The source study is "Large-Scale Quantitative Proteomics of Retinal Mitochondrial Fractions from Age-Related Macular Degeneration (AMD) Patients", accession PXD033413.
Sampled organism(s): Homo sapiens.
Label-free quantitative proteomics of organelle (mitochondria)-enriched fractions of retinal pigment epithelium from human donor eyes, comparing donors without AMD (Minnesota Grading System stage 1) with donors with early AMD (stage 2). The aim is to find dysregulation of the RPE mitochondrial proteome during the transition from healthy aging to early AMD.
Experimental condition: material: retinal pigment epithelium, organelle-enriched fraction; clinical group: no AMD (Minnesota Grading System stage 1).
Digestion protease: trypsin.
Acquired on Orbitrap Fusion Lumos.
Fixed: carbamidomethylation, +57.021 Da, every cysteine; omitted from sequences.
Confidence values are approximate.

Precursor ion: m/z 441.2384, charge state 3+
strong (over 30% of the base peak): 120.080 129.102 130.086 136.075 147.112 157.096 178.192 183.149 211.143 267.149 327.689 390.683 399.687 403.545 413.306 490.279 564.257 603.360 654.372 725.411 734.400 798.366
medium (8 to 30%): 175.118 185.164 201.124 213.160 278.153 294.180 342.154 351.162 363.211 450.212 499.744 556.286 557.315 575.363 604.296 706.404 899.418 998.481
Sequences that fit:
1. LPLVTPHTQCR, 0.99
Chemical formula: C57H96N18O16S
Monoisotopic mass: 1320.6972 Da
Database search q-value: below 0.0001
From protein: 26S proteasome regulatory subunit 4 (PSMC1, P62191)
Fragment assignments:
175.118  y1
183.149  a2
211.143  b2
342.154  y5-H2O(2+)
351.162  y5(2+)
390.683  y6-H2O(2+)
399.687  y6(2+)
403.545  y10(3+)
450.212  y7(2+)
499.744  y8(2+)
556.286  y9(2+)
564.257  y4
798.366  y6
899.418  y7
998.481  y8